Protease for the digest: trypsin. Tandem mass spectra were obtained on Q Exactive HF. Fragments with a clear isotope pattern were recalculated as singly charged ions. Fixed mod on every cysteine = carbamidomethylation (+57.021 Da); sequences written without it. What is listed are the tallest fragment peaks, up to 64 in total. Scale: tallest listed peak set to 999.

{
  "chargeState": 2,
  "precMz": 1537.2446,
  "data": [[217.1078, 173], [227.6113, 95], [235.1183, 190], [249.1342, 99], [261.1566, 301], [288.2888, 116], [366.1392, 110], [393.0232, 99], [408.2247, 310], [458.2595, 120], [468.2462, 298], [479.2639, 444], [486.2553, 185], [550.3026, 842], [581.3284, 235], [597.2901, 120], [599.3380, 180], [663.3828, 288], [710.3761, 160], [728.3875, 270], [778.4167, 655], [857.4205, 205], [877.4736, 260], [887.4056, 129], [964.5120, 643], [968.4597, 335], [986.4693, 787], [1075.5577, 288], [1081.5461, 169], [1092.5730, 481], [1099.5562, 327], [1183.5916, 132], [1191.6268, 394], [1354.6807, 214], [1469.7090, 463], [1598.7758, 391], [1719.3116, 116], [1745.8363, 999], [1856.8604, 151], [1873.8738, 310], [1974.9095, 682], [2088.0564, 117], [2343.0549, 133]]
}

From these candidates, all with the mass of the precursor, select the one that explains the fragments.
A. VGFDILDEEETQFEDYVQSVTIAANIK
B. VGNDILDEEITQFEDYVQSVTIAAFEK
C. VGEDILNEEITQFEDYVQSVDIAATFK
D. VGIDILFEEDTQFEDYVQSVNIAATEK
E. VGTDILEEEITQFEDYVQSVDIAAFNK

E fits best.

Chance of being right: 0.98
Explained peaks: y15 (1745.8363), y5 (550.3026), b9 (986.4693), y17 (1974.9095), y7 (778.4167), y9 (964.5120), y10 (1092.5730), y13 (1469.7090), y4 (479.2639), y11 (1191.6268), y14 (1598.7758), b9-H2O (968.4597), b10 (1099.5562), y16 (1873.8738), y3 (408.2247), y2 (261.1566), b5-H2O (468.2462), y6 (663.3828), y10-NH3 (1075.5577), b7 (728.3875), y8 (877.4736), b6-H2O (581.3284), y12 (1354.6807), b8 (857.4205), b5 (486.2553), b6 (599.3380), b10-H2O (1081.5461), b7-H2O (710.3761), y16-NH3 (1856.8604), a5 (458.2595), y18 (2088.0564)